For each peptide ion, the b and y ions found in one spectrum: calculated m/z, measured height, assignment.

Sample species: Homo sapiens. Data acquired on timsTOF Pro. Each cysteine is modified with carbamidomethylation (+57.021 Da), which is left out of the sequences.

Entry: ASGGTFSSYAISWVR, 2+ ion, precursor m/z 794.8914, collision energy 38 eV
	374.167 (61) = b5
	521.235 (37) = b6
	547.299 (63) = y4
	731.420 (100) = y6
	858.363 (56) = b9
	894.483 (91) = y7
	929.400 (95) = b10
	981.515 (81) = y8
	1068.547 (79) = y9
	1129.516 (62) = b12
	1215.616 (65) = y10
	1316.663 (19) = y11

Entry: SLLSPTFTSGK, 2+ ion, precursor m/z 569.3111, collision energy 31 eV
	201.123 (42) = b2
	291.166 (42) = y3
	392.214 (46) = y4
	498.292 (40) = b5
	539.282 (65) = y5
	640.330 (32) = y6
	737.383 (100) = y7
	824.415 (87) = y8
	937.499 (55) = y9
	1050.583 (10) = y10

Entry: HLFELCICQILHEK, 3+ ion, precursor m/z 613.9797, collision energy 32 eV
	398.219 (24) = b3
	413.214 (55) = y3
	464.239 (54) = y7(2+)
	526.298 (66) = y4
	527.261 (55) = b4
	639.382 (86) = y5
	640.345 (47) = b5
	657.339 (51) = y10(2+)
	767.441 (71) = y6
	782.892 (48) = b12(2+)
	800.376 (25) = b6
	913.460 (46) = b7
	927.472 (100) = y7
	1040.556 (12) = y8
	1201.549 (20) = b9

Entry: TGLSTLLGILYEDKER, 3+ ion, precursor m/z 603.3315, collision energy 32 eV
	618.335 (100) = y10(2+)
	676.326 (25) = y5
	768.917 (72) = y13(2+)
	839.389 (46) = y6
	952.473 (44) = y7
	1122.579 (23) = y9
	1235.663 (29) = y10
	1376.731 (25) = b13

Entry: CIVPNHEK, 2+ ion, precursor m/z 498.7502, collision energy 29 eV
	274.122 (56) = b2
	276.155 (73) = y2
	373.190 (35) = b3
	413.214 (37) = y3
	527.257 (41) = y4
	584.286 (29) = b5
	624.310 (100) = y5
	723.378 (41) = y6
	836.462 (27) = y7

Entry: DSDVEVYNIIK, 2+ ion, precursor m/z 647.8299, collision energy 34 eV
	318.093 (41) = b3
	373.281 (40) = y3
	417.162 (61) = b4
	487.324 (29) = y4
	546.204 (9) = b5
	645.273 (31) = b6
	650.387 (61) = y5
	749.456 (73) = y6
	878.498 (100) = y7
	977.567 (31) = y8
	1092.594 (22) = y9

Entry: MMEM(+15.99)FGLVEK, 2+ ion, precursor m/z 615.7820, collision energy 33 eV
	276.155 (68) = y2
	375.224 (100) = y3
	392.131 (37) = b3
	539.166 (50) = b4
	545.329 (51) = y5
	692.398 (85) = y6
	743.256 (57) = b6
	839.433 (32) = y7
	856.340 (50) = b7
	968.476 (32) = y8
	1099.516 (43) = y9

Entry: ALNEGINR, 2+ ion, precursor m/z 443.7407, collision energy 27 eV
	289.162 (39) = y2
	299.171 (34) = b3
	459.267 (50) = y4
	588.310 (58) = y5
	598.320 (30) = b6
	702.353 (100) = y6

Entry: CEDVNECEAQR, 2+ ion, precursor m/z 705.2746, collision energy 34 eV
	374.215 (39) = y3
	405.107 (100) = b3
	503.257 (61) = y4
	504.176 (58) = b4
	663.288 (93) = y5
	747.261 (19) = b6
	792.331 (20) = y6
	906.373 (54) = y7
	1005.442 (72) = y8
	1120.469 (97) = y9

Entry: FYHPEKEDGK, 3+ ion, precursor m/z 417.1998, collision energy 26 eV
	204.134 (34) = y2
	273.129 (26) = b4(2+)
	319.161 (42) = y3
	337.650 (31) = b5(2+)
	401.698 (23) = b6(2+)
	401.701 (74) = y7(2+)
	448.198 (33) = b3
	448.204 (33) = y4
	466.219 (15) = b7(2+)
	470.230 (25) = y8(2+)
	545.251 (21) = b4
	551.762 (31) = y9(2+)
	552.243 (24) = b9(2+)
	576.299 (24) = y5
	674.293 (29) = b5
	705.341 (37) = y6
	802.388 (100) = b6
	802.394 (73) = y7

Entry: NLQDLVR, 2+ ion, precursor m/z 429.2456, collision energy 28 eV
	274.187 (40) = y2
	387.271 (44) = y3
	502.298 (34) = y4
	630.357 (100) = y5
	743.441 (19) = y6

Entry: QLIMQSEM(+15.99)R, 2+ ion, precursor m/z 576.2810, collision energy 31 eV
	355.234 (60) = b3
	451.197 (100) = y3
	538.229 (39) = y4
	666.288 (69) = y5
	797.328 (69) = y6
	910.412 (58) = y7

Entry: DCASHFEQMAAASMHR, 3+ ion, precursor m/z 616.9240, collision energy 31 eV
	276.065 (28) = b2
	312.178 (46) = y2
	443.218 (17) = y3
	488.185 (42) = b8(2+)
	530.250 (36) = y4
	571.193 (31) = b5
	601.287 (57) = y5
	660.261 (20) = b12(2+)
	672.325 (100) = y6
	708.319 (40) = y12(2+)
	743.362 (48) = y7
	751.835 (36) = y13(2+)
	787.354 (42) = y14(2+)
	847.304 (55) = b7
	867.369 (42) = y15(2+)
	874.402 (20) = y8
	975.362 (23) = b8
	1106.403 (45) = b9
	1131.503 (23) = y10
	1177.440 (21) = b10